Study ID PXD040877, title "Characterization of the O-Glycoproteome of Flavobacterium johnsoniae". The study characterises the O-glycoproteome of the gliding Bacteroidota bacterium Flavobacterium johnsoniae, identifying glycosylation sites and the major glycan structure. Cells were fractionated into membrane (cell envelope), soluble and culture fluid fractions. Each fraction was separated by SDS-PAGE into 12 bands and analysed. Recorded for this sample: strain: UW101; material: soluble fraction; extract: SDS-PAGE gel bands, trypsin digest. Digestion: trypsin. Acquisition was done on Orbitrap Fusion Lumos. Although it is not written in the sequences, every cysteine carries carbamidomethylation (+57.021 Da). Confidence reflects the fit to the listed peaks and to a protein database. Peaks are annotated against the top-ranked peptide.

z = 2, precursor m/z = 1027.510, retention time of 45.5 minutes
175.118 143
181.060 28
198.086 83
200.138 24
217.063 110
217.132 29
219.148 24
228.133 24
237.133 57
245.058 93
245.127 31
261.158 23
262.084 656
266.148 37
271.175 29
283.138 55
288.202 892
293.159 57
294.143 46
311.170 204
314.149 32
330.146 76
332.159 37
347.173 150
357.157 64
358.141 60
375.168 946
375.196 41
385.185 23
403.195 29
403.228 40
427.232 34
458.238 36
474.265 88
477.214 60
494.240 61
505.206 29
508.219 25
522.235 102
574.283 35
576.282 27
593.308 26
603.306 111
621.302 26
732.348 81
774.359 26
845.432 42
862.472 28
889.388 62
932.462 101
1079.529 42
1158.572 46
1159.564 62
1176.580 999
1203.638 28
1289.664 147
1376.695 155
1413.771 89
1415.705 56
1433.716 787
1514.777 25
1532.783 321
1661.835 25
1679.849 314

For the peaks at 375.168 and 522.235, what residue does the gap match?
The peaks are 147.067 apart, matching phenylalanine (F) with residue mass 147.068.

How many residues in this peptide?
Length: 18 residues.

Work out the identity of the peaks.
ion	m/z
y1+	175.118
b2-CH4SO+	198.086
int(NI-CO)	200.138
int(PF-CO)	217.132
int(NI)	228.133
b2-NH3+	245.058
int(PF)	245.127
int(IF)	261.158
b2+	262.084
y2-NH3+	271.175
y2+	288.202
b3-CH4SO+	311.170
int(PFS-H2O)	314.149
int(PFS)	332.159
a3+	347.173
b3-H2O+	357.157
b3-NH3+	358.141
b3+	375.168
y3+	403.228
b4-CH4SO+	458.238
y4+	474.265
a4+	494.240
b4-NH3+	505.206
b4+	522.235
int(PFSIE)	574.283
a5+	593.308
y5+	603.306
b5+	621.302
y6+	732.348
y7+	845.432
y8+	932.462
y9+	1079.529
y10-H2O+	1158.572
y10-NH3+	1159.564
y10+	1176.580
y11+	1289.664
y12+	1376.695
y13-H2O+	1415.705
y13+	1433.716
y14-H2O+	1514.777
y14+	1532.783
y15-H2O+	1661.835
y15+	1679.849

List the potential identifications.
M(+15.99)NIFVGSLPFSIEEADLR
Posterior probability: 99%

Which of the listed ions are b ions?
b2, b3, b4 and b5.

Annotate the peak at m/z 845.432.
Ion: y7+. m/z: 845.432. Corresponds to the last 7 residues (IEEADLR), charge 1+.